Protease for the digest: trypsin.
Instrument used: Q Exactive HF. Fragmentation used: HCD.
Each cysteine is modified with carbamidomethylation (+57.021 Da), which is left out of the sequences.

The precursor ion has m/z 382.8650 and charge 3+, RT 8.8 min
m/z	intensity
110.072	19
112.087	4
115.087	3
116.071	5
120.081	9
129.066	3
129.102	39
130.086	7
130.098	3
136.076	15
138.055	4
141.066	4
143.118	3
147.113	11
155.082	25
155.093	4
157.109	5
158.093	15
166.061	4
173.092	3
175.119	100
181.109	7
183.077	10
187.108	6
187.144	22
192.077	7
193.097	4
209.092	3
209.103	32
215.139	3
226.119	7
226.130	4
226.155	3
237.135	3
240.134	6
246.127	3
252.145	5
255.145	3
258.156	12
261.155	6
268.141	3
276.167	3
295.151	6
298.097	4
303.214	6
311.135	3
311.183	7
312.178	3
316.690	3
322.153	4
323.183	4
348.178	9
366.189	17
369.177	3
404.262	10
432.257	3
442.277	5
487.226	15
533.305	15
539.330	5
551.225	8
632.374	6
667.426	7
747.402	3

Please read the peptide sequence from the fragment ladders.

Precursor m/z 382.8650 at 3+ works out to 1145.573 Da neutral mass.

y ladder from the C-terminus, baseline water + proton = 19.018:
y1 175.119: +156.101 = R
y2 303.214: +128.095 = K
y3 404.262: +101.048 = T
y4 533.305: +129.043 = E
y5 632.374: +99.069 = V
y6 747.402: +115.028 = D
The whole peptide (MH+) lies 399.18 above the last y ion, matching a gap of unknown composition

These steps get as far as <399.18>DVETKR, leaving the gaps open.

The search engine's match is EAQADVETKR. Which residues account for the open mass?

EAQA weighs 399.175, for the gap of 399.18.
The peptide's calculated mass is 1145.568 Da.

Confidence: 99%
Peak assignments: 175.119 [y1], 303.214 [y2], 404.262 [y3], 533.305 [y4], 632.374 [y5], 316.690 [y5^2], 747.402 [y6], 157.109 [y1-18], 158.093 [y1-17], 183.077 [b2-18], 311.135 [b3-18], 173.092 [a2], 112.087 [imm(R-17)]